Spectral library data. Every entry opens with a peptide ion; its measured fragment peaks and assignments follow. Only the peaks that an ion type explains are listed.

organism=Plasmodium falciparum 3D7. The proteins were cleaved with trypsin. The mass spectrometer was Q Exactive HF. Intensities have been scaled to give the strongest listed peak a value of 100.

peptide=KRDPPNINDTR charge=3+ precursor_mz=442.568
175.119 9 y_1
249.145 7 b_4(2+)
276.166 100 y_2
346.180 10 b_6-NH3(2+)
391.194 8 y_3
400.232 40 b_3
505.236 38 y_4
618.318 9 y_5
691.350 10 b_6-NH3
708.377 21 b_6
732.360 7 y_6
829.414 6 y_7
Estimated confidence: near certain

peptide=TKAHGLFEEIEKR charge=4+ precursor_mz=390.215
120.081 100 imm F
175.119 65 y_1
207.626 9 y_3-H2O(2+)
303.213 50 y_2
328.689 19 y_5-H2O(2+)
378.214 5 b_7(2+)
379.206 6 int AHGL
393.211 20 y_6-H2O(2+)
414.245 19 y_3-H2O
419.889 6 y_10(3+)
420.225 6 y_10(3+) M+1
432.255 68 y_3
433.726 6 b_8-H2O(2+)
442.734 10 b_8(2+)
475.750 7 y_7(2+)
545.341 26 y_4
560.809 6 y_9(2+)
674.384 27 y_5
803.424 21 y_6
950.496 9 y_7
Estimated confidence: near certain

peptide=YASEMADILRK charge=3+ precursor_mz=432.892
129.102 2 y_1-H2O
136.076 100 imm Y
189.087 13 int SE-CO
203.085 2 int MA
207.113 27 a_2
217.082 16 int SE
235.107 8 b_2
270.109 8 int ASE-H2O
288.117 2 int ASE
303.212 5 y_2
318.110 3 int MAD
358.227 1 y_6(2+)
416.297 9 y_3
423.745 3 y_7(2+)
479.264 3 y_8-H2O(2+)
529.381 15 y_4
644.409 15 y_5
715.446 20 y_6
846.482 17 y_7
Estimated confidence: near certain

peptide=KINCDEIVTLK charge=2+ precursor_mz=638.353
129.102 100 y_1-H2O
130.086 17 y_1-NH3
147.113 27 y_1
214.191 4 a_2
224.175 4 b_2-H2O
260.196 16 y_2
358.163 4 int DEI
361.244 9 y_3
460.315 15 y_4
462.127 19 int NCDE
703.310 5 b_6
799.364 5 b_7-NH3
816.395 8 b_7
1034.514 9 y_9
Estimated confidence: near certain